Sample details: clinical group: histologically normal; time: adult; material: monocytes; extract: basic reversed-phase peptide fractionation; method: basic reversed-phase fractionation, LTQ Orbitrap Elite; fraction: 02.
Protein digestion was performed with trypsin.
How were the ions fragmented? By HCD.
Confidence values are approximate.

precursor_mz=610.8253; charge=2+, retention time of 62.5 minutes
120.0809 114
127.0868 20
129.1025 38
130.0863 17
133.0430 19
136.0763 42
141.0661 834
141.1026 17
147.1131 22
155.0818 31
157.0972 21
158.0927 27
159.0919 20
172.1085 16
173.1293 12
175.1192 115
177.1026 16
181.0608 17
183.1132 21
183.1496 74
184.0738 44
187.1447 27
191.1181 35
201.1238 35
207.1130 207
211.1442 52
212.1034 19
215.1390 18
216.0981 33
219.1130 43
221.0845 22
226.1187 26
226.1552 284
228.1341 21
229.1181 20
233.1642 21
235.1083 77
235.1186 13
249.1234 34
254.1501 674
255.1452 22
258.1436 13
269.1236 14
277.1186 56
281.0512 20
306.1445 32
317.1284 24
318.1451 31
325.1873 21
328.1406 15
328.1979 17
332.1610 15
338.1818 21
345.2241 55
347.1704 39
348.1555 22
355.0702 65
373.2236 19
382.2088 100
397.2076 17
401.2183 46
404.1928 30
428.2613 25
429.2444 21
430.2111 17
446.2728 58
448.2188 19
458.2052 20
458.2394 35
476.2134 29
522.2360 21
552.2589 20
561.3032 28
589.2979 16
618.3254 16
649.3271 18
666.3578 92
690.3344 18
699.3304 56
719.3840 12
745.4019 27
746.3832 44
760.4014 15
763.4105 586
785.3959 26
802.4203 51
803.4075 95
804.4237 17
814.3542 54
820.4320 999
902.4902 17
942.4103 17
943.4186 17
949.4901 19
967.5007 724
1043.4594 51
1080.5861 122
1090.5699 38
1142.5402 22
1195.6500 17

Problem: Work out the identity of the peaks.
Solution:
| m/z | ion |
|---|---|
| 820.4320 | y8 |
| 141.0661 | b1 |
| 967.5007 | y9 |
| 254.1501 | b2 |
| 763.4105 | y7 |
| 226.1552 | a2 |
| 1080.5861 | y10 |
| 175.1192 | y1 |
| 120.0809 | F immonium |
| 382.2088 | y7++ |
| 803.4075 | y8-NH3 |
| 666.3578 | y6 |
| 446.2728 | y4 |
| 345.2241 | y3 |
| 802.4203 | y8-H2O |
| 401.2183 | b3 |
| 746.3832 | y7-NH3 |
| 136.0763 | Y immonium |
| 458.2394 | b4 |
| 318.1451 | PGY internal |
| 155.0818 | GP internal |
| 476.2134 | PGYTG internal |
| 158.0927 | y1-NH3 |
| 745.4019 | y7-H2O |
| 428.2613 | y4-H2O |
| 429.2444 | y4-NH3 |
| 127.0868 | GP-CO internal |
| 212.1034 | GPG internal |
| 373.2236 | a3 |
| 949.4901 | y9-H2O |
| 649.3271 | y6-NH3 |
| 328.1979 | y3-NH3 |
| 589.2979 | PGYTGI internal |

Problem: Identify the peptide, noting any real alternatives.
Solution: (+43.01)-PLFGPGYTGIR 0.99

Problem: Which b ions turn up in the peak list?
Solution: b1, b2, b3 and b4.